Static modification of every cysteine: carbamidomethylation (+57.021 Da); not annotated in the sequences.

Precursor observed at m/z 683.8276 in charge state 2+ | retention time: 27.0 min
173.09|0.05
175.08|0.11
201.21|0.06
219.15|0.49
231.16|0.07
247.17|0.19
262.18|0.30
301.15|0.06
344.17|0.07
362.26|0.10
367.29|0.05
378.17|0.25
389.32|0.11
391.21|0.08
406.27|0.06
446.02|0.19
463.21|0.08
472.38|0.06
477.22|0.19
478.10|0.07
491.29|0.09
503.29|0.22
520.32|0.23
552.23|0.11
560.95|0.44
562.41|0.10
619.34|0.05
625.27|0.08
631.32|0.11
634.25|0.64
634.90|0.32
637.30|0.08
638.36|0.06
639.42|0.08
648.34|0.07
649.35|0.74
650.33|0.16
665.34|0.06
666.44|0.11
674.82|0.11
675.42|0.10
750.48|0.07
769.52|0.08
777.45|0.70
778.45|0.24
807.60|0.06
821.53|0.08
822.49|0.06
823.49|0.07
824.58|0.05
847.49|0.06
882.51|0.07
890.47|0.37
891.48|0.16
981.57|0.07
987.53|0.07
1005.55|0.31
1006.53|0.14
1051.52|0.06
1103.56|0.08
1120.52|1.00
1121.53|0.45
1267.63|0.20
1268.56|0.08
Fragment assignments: {"175.08": "y1", "219.15": "a2", "247.17": "b2", "262.18": "y2", "344.17": "b3-H2O", "362.26": "b3", "389.32": "y6 2+", "391.21": "y3", "446.02": "y7 2+", "477.22": "b4", "478.10": "b4 iso1", "503.29": "y8 2+ or y4-NH3", "520.32": "y4", "560.95": "y9 2+", "625.27": "y10-H2O 2+", "631.32": "y5-H2O", "634.25": "y10 2+", "649.35": "y5", "650.33": "y5 iso1", "674.82": "parent-H2O 2+", "777.45": "y6", "778.45": "y6 iso1", "847.49": "b7", "890.47": "y7", "891.48": "y7 iso1", "987.53": "y8-H2O", "1005.55": "y8", "1006.53": "y8 iso1", "1103.56": "y9-NH3", "1120.52": "y9", "1121.53": "y9 iso1", "1267.63": "y10", "1268.56": "y10 iso1"}
Match: VFDDLKEEESR
ID confidence: confident
Other possibilities: none in contention
Formula: C58H91N15O23
Theoretical neutral mass: 1365.6412 Da
Order not shown by the fragments: none

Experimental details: Conditions of this sample: organism: enrichment culture (Acetobacterium wieringae and Comamonas sp.); material: cells; medium: H2/bicarbonate minimal medium; treatment: isoprene; time: 10 days. Cleavage enzyme: trypsin. Acquisition: HCD on Orbitrap Fusion Lumos. Fragment tolerance: 0.5 m/z.